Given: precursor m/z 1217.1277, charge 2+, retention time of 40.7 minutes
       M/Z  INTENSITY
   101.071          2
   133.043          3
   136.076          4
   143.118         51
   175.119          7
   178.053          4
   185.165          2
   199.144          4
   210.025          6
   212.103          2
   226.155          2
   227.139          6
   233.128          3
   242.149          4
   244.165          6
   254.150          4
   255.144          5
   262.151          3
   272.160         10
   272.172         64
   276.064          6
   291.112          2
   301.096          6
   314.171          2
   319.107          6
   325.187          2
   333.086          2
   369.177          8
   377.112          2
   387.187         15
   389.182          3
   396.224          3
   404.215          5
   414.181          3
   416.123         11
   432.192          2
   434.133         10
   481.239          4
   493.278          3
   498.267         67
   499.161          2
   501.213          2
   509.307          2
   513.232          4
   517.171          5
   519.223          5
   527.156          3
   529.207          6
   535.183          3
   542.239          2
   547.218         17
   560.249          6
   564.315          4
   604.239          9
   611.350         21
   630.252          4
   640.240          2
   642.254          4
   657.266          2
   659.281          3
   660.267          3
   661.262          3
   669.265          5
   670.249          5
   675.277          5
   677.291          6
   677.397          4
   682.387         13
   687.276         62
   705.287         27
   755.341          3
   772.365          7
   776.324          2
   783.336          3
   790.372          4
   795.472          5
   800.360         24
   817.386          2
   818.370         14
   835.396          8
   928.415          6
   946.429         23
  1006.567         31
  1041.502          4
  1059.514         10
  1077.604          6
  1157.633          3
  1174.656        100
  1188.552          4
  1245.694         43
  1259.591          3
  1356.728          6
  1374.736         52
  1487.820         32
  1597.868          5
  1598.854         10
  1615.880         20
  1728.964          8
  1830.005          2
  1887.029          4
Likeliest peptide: [Carbamidomethyl]-LTDC[Carbamidomethyl]GTLQIEAPAPNLALPEPR - leaning
Matched peaks:
| m/z | ion |
|---|---|
| 175.12 | y1 |
| 272.17 | y2 |
| 498.27 | y4 |
| 611.35 | y5 |
| 682.39 | y6 |
| 795.47 | y7 |
| 1006.57 | y9 |
| 1077.60 | y10 |
| 1174.66 | y11 |
| 1245.69 | y12 |
| 1374.74 | y13 |
| 1487.82 | y14 |
| 1615.88 | y15 |
| 1728.96 | y16 |
| 1830.01 | y17 |
| 1887.03 | y18 |
| 272.16 | b2 |
| 387.19 | b3 |
| 547.22 | b4 |
| 604.24 | b5 |
| 705.29 | b6 |
| 818.37 | b7 |
| 946.43 | b8 |
| 1059.51 | b9 |
| 1188.55 | b10 |
| 1259.59 | b11 |
| 255.14 | y2-NH3 |
| 481.24 | y4-NH3 |
| 1157.63 | y11-NH3 |
| 1356.73 | y13-H2O |
| 1597.87 | y15-H2O |
| 1598.85 | y15-NH3 |
| 254.15 | b2-H2O |
| 369.18 | b3-H2O |
| 529.21 | b4-H2O |
| 687.28 | b6-H2O |
| 800.36 | b7-H2O |
| 928.42 | b8-H2O |
| 1041.50 | b9-H2O |
| 143.12 | a1 |
| 244.17 | a2 |
| 519.22 | a4 |
| 677.29 | a6 |
| 790.37 | a7 |
| 212.10 | internal PN |
| 242.15 | internal LQ |
| 276.06 | internal DC[Carbamidomethyl] |
| 301.10 | internal C[Carbamidomethyl]GT-H2O |
| 314.17 | internal IEA |
| 319.11 | internal C[Carbamidomethyl]GT |
| 325.19 | internal PNL |
| 333.09 | internal DC[Carbamidomethyl]G |
| 377.11 | internal TDC[Carbamidomethyl] |
| 396.22 | internal APNL |
| 432.19 | internal C[Carbamidomethyl]GTL |
| 434.13 | internal TDC[Carbamidomethyl]G |
| 493.28 | internal PAPNL |
| 509.31 | internal PNLAL |
| 564.32 | internal PAPNLA |
| 101.07 | imm(Q) |
| 133.04 | imm(C(cam)) |

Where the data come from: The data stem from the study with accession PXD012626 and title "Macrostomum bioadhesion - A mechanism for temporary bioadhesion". The biological source of the sample is Macrostomum lignano. The sample: strain: DV1; material: adhesive footprints. The sample was digested using trypsin. Mass spectrometer: Q Exactive. Fragmentation method: HCD.